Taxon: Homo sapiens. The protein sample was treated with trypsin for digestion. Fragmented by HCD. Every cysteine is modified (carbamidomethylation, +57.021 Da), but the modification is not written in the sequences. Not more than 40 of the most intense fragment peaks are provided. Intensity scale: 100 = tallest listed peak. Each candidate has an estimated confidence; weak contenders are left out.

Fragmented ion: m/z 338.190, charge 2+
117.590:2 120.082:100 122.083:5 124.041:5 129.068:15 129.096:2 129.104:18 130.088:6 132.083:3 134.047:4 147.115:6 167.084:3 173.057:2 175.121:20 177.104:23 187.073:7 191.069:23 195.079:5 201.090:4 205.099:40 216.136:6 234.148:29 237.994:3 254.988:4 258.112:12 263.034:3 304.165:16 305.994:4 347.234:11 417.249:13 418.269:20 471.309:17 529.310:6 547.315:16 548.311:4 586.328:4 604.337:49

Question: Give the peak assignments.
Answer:
129.07 b2
129.10 y1-H2O
130.09 y1-NH3
147.12 y1
216.14 y2-H2O
234.15 y2
258.11 b3
347.23 y3
418.27 y4
547.32 y5
586.33 y6-H2O
604.34 y6

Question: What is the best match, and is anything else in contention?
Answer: AGEALSK 99%

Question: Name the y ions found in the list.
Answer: y1, y2, y3, y4, y5 and y6.

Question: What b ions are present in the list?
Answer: b2 and b3.